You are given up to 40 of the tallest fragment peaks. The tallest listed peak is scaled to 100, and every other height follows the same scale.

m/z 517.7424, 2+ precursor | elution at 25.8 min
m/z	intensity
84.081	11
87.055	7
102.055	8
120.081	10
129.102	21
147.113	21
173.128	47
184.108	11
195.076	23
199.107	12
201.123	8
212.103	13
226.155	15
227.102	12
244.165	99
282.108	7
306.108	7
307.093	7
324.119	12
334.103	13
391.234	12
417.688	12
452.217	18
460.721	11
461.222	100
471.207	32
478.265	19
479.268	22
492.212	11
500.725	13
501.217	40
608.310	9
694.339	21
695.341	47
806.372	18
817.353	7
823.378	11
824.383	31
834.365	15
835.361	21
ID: NPESESFPK
Reliability: 0.99
Competing matches: nothing close
Elemental formula: C45H67N11O17 | Calculated mass: 1033.4716 Da | Mass error: -1.3 ppm | Matched intensity: 39% | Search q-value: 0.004 | Protein: Uncharacterized protein At5g13310 (T31B5_130, Q9LYU5) | Species: Arabidopsis thaliana | Precursor neutral mass: 1033.470 Da | Residues whose order the peaks leave open: S4-E5
Fragment annotation: y1 at 147.11, y2 at 244.17, y3 at 391.23, y4 at 478.27, y6 at 694.34, y7 at 823.38, y8++ at 460.72, b2 at 212.10, y1-H2O at 129.10, y2-H2O at 226.16, b2-NH3 at 195.08, b3-NH3 at 324.12, a1 at 87.06, a2 at 184.11, Imm-K-NH3 at 84.08, Imm-E at 102.06, Imm-F at 120.08

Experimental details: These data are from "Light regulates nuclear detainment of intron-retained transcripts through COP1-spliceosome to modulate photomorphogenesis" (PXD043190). Sample origin: Arabidopsis thaliana. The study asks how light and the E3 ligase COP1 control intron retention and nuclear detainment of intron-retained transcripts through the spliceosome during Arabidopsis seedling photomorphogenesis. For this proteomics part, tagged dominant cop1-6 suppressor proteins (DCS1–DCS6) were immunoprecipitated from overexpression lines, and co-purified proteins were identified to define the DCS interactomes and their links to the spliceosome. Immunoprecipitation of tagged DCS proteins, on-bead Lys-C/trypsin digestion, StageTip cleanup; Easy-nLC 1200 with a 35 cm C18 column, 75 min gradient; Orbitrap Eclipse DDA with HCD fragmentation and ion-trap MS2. The sample was digested using trypsin. Fragmentation type: HCD.